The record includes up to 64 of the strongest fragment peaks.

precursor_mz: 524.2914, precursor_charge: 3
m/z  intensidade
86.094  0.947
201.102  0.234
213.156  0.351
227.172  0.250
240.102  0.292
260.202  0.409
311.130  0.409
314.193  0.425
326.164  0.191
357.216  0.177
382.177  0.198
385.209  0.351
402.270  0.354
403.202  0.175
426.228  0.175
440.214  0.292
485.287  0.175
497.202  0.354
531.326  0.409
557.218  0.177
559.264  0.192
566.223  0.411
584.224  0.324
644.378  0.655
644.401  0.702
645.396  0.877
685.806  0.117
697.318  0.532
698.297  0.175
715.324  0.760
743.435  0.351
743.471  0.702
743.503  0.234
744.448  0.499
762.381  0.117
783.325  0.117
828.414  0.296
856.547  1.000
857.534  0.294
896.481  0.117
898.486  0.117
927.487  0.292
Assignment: EQAADSILVLEAALK (90%)
Mods: none
Elemental formula: C69H119N17O24
Theoretical neutral mass: 1569.8614 Da
Error: -5.7 ppm
Explained intensity: 59%
Bonds covered: 6 of 14
Protein's organism: Homo sapiens
Observed mass: 1569.852 Da
Matched peaks: {"y8": 856.55, "imm L/I": 86.09, "b7": 715.32, "y6": 644.40, "y7": 743.47, "b7-H2O": 697.32, "y6-NH3++": 314.19, "y2": 260.20, "b3-H2O": 311.13, "y5": 531.33, "y4": 402.27, "b5-H2O": 497.20, "int. LEAA": 385.21, "b6-H2O": 584.22, "b8": 828.41, "b2-H2O": 240.10, "b9": 927.49, "b4-H2O": 382.18, "b7-NH3": 698.30}

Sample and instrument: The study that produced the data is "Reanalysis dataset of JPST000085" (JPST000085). The sample was obtained from Homo sapiens. Protein digestion was performed with trypsin. MS used: TripleTOF 5600.